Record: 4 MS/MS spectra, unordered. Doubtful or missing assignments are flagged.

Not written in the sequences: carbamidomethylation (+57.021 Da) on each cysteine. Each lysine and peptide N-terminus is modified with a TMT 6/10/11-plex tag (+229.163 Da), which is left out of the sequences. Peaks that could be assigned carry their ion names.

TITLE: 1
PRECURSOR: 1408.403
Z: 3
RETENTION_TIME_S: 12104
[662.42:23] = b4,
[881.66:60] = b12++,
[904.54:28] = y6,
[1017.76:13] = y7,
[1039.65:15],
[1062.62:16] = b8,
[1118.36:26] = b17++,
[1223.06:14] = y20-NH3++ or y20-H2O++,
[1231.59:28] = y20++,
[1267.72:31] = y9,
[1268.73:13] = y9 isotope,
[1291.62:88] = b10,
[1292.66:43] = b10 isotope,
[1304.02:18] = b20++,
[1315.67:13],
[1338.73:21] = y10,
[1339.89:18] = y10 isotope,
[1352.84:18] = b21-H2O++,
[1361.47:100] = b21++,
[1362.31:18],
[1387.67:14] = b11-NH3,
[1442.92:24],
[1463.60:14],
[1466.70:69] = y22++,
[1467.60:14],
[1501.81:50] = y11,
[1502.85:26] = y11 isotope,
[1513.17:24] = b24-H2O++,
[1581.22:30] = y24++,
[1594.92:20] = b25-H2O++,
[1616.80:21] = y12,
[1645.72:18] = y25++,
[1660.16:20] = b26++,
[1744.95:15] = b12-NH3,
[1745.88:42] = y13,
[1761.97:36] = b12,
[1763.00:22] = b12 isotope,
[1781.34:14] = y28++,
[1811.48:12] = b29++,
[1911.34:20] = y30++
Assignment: GDFLASLENDIKPAFGTN(+0.98)QEDYASYIMNGIIK, probability 0.45; or GDFLASLENDIKPAFGTNQ(+0.98)EDYASYIMNGIIK, probability 0.20; or GDFLASLEN(+0.98)DIKPAFGTNQEDYASYIMNGIIK, probability 0.05; or something else, probability 0.30

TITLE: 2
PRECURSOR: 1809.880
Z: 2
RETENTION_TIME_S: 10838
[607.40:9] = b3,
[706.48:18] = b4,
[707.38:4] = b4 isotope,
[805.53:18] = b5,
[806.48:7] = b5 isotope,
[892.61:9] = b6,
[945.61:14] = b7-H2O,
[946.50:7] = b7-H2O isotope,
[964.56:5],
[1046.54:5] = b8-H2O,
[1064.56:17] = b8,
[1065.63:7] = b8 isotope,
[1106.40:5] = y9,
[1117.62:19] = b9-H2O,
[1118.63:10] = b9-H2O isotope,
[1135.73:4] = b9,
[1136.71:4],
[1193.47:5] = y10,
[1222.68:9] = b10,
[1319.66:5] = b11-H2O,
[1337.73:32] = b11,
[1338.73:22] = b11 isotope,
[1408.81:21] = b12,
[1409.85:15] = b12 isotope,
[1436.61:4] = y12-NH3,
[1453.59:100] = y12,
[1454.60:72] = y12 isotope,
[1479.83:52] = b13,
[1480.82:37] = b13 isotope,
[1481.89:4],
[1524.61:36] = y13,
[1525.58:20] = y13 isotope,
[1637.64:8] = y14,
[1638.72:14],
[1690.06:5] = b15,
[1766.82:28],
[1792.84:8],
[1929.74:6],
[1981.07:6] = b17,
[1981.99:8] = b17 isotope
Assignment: YTIVVSATASDAAPLQYLAPYSGCSMGEYFR at M+1, probability 0.99
Calculated mass: 3616.7421 Da | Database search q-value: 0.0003 | Protein's organism: Mus musculus

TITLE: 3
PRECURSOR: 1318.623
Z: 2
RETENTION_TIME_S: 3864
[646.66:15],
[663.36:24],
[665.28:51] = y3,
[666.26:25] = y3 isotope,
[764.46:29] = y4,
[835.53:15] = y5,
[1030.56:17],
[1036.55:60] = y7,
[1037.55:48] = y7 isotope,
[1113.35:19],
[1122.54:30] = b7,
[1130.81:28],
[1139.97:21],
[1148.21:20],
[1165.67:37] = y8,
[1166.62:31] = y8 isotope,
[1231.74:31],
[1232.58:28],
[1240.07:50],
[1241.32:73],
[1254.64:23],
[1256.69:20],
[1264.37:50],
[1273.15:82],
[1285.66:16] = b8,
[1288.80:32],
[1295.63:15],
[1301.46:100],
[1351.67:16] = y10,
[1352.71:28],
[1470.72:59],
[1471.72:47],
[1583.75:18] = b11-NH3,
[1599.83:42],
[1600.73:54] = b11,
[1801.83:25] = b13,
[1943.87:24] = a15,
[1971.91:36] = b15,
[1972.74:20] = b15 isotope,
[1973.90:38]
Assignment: YRN(+0.98)PSNCYGEESNAVCEK, probability 0.40; or YRNPSNCYGEESNAVCEK at M+1, probability 0.30; or YRNPSN(+0.98)CYGEESNAVCEK, probability 0.10; or YRNPSNCYGEESN(+0.98)AVCEK, probability 0.10
Protein's organism: Bos taurus

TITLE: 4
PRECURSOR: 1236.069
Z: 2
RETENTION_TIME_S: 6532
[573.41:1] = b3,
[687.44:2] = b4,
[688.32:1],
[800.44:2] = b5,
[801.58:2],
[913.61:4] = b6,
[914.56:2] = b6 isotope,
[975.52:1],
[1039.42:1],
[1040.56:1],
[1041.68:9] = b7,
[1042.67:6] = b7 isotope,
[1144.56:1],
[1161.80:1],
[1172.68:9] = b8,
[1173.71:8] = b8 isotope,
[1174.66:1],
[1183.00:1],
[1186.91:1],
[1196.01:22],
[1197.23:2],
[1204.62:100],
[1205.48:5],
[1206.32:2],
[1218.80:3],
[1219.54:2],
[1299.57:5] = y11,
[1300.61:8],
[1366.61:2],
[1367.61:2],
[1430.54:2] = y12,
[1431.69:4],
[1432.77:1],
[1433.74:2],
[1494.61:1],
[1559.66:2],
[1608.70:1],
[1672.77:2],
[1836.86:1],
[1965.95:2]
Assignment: NTQNLLQMPYGCGEQN(+0.98)M(+15.99)AR, probability 0.45; or NTQNLLQMPYGCGEQ(+0.98)NM(+15.99)AR, probability 0.25; or something else, probability 0.30

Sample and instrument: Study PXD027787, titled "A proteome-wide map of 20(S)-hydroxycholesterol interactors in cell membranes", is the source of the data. The material is from Mus musculus. Biotinylated probe pulldowns from NIH3T3 cell lysates; on-bead reduction, alkylation and trypsin digestion; C18 stage-tip desalting; TMT6/TMT10 labelling or label-free; Orbitrap Eclipse with real-time search and Q Exactive HF. Conditions of this sample: strain: NIH3T3; material: cell lysate; extract: biotinylated 20(S)-hydroxycholesterol probe pulldown; method: TMT6plex labelling, real-time search. The sample was digested using trypsin. Precursors were fragmented using CID. Fragment masses are of low resolution, good to about 0.5 m/z.